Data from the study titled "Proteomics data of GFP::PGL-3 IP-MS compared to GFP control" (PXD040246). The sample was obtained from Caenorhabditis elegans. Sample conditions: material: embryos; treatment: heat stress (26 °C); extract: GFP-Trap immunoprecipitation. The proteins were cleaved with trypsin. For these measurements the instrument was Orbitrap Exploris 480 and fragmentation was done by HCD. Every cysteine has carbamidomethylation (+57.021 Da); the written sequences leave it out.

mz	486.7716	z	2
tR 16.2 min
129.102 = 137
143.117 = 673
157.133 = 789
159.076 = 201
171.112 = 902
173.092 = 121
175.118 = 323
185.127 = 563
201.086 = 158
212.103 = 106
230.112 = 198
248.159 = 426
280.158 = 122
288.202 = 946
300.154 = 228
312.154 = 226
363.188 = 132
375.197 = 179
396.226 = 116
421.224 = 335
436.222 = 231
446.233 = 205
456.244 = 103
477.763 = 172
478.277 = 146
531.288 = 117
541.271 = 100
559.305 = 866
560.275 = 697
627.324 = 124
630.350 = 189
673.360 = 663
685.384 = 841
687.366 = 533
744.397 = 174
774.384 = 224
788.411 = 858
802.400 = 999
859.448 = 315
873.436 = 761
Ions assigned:
129.102 → y1-H2O
157.133 → a2
185.127 → b2
212.103 → internal-ATG-H2O
230.112 → internal-ATG
248.159 → y2
280.158 → y5++
312.154 → internal-PVD
363.188 → y3
396.226 → b5-H2O
421.224 → y9-H2O++
477.763 → parent-H2O++
559.305 → y5
630.350 → y6
687.366 → y7
788.411 → y8
859.448 → y9
Rank 1: LATGAPVDTK
How sure: 99%
Not ruled out: none
Precursor mass error: -0.1 ppm; Share of listed intensity explained: 40%; Bond coverage: 7 of 9; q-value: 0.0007; From protein: Chromatin-remodeling complex ATPase chain isw-1 (isw-1, P41877); Species: Caenorhabditis elegans; Neutral mass: 971.529 Da